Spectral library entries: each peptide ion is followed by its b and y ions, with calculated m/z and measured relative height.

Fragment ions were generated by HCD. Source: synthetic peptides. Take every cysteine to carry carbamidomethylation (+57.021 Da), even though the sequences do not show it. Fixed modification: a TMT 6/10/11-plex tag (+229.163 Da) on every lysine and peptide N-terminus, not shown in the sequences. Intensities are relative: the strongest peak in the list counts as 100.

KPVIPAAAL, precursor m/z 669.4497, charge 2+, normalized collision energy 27
132.102 1 y1
203.139 3 y2
274.176 2 y3
442.266 31 y5
448.820 33 b4++
497.347 3 b5++
532.865 23 b6++
555.350 2 y6
568.384 69 b7++
587.428 10 b1
603.902 100 b8++
751.471 3 y8
783.549 3 b3
896.633 25 b4
1064.723 2 b6
1135.760 2 b7

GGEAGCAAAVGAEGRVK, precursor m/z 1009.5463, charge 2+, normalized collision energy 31
287.192 14 b1
376.276 29 y1
473.256 64 b3
475.344 10 y2
544.293 41 b4
601.314 20 b5
688.467 100 y4
737.904 9 y13++
761.345 38 b6
772.378 40 b15++
773.422 37 y14++
817.509 17 y5
821.912 24 b16++
832.382 43 b7
837.943 7 y15++
866.454 18 y16++
888.546 9 y6
903.419 59 b8
945.568 94 y7
974.456 59 b9
1044.636 47 y8
1073.525 87 b10
1115.673 55 y9
1130.546 11 b11
1186.711 51 y10
1201.583 14 b12
1257.748 26 y11
1330.626 68 b13
1417.778 17 y12
1474.800 28 y13
1545.837 35 y14
1642.817 9 b16
1674.880 8 y15

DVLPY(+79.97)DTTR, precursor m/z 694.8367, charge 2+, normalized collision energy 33
175.119 38 y1
276.167 15 y2
345.197 51 b1
377.214 73 y3
416.665 2 y6++
444.266 62 b2
492.241 3 y4
557.350 100 b3
735.271 1 y5
832.324 39 y6
897.432 4 b5
945.408 25 y7
1012.459 26 b6
1044.476 18 y8
1113.507 3 b7

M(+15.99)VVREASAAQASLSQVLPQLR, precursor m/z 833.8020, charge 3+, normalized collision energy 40
175.119 59 y1
257.161 3 y4++
288.203 9 y2
313.703 1 y5++
377.206 4 b1
416.262 4 y3
430.747 1 b5++
476.274 3 b2
509.781 1 b7++
513.314 100 y4
545.300 4 b8++
575.342 5 b3
580.818 7 b9++
626.398 47 y5
644.848 18 b10++
670.388 3 y12++
680.366 12 b11++
723.882 13 b12++
725.467 38 y6
823.940 5 b14++
853.525 28 y7
887.970 5 b15++
940.557 83 y8
963.032 4 y18++
1012.566 5 y19++
1042.572 3 b18++
1053.641 32 y9
1062.100 10 y20++
1089.592 4 b8
1106.601 2 b19++
1140.674 88 y10
1160.630 4 b9
1211.711 29 y11
1339.769 10 y12
1410.806 6 y13
1481.844 5 y14
1568.875 2 y15
1639.913 4 y16
1768.955 3 y17

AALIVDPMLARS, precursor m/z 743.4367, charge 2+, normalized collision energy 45
262.151 5 y2
301.207 43 b1
333.188 5 y3
372.244 64 b2
446.272 4 y4
485.328 63 b3
577.313 1 y5
598.413 34 b4
674.365 100 y6
697.481 7 b5
812.508 28 b6
1040.601 1 b8

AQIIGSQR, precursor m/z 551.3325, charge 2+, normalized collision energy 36
175.119 97 y1
301.207 35 b1
429.266 64 b2
447.231 12 y4
542.350 100 b3
560.315 26 y5
655.434 53 b4
673.399 13 y6
712.456 31 b5
799.488 32 b6
801.458 31 y7

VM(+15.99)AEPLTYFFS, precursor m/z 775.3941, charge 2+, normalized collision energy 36
253.118 18 y2
329.239 17 b1
476.274 7 b2
547.311 8 b3
676.354 100 b4
773.406 2 b5
886.491 18 b6
987.538 27 b7
1150.602 11 b8
1297.670 3 b9

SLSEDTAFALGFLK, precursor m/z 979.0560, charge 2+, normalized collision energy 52
317.202 100 b1
376.276 32 y1
430.286 38 b2
517.318 27 b3
636.428 2 y3
646.361 19 b4
693.450 3 y4
761.388 65 b5
862.436 20 b6
933.473 12 b7
1080.541 3 b8

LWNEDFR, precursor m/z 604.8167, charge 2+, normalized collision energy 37
175.119 17 y1
322.187 100 y2
343.254 20 b1
437.214 4 y3
529.334 7 b2
643.377 8 b3
680.300 3 y5
772.419 8 b4
866.379 8 y6
887.446 42 b5

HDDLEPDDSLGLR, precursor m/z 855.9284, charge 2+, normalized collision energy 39
175.119 58 y1
288.203 3 y2
345.224 6 y3
367.229 23 b1
458.309 6 y4
482.256 31 b2
545.341 100 y5
597.283 76 b3
660.367 58 y6
710.367 16 b4
775.394 4 y7
839.410 51 b5
872.447 50 y8
1001.490 4 y9
1051.489 8 b7
1114.574 25 y10
1166.516 10 b8
1229.601 12 y11
1253.548 3 b9
1344.628 9 y12
1536.738 3 b12